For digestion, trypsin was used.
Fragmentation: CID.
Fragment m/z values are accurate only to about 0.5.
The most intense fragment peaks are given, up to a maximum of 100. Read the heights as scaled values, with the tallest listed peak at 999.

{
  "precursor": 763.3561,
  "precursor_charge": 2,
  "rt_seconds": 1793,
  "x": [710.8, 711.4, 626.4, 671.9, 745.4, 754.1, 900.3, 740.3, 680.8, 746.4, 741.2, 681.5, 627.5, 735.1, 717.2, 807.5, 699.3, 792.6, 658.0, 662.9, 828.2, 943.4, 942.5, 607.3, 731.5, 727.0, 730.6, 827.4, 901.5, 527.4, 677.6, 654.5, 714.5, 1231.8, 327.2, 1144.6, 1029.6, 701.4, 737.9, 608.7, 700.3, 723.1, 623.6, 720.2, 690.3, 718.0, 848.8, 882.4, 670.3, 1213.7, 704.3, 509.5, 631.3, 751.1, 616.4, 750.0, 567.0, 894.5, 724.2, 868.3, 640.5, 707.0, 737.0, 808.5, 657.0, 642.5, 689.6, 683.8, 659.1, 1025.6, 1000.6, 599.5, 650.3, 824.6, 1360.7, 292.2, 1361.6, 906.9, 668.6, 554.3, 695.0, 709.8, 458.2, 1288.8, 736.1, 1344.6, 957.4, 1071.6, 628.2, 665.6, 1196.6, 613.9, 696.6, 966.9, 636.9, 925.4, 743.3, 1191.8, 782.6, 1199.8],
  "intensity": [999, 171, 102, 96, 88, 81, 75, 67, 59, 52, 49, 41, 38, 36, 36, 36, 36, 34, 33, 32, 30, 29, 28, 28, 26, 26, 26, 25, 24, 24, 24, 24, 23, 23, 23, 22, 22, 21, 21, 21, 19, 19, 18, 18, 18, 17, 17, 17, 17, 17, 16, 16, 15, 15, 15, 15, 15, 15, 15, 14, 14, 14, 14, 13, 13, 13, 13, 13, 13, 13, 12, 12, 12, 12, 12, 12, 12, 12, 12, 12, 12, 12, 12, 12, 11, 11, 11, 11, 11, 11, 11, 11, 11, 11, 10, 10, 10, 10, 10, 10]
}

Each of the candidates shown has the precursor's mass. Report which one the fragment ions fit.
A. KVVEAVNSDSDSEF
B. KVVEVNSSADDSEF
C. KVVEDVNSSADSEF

KVVEAVNSDSDSEF, labeled A.

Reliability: almost certain, 99%
Assigned peaks:
327.2  b3
527.4  b5
626.4  b6
627.5  b6+i
671.9  b13-18^2
680.8  b13^2
699.3  y6
700.3  y6+i
740.3  b7
754.1  precursor-18^2
827.4  b8
900.3  y8
901.5  y8+i
942.5  b9
1029.6  b10
1144.6  b11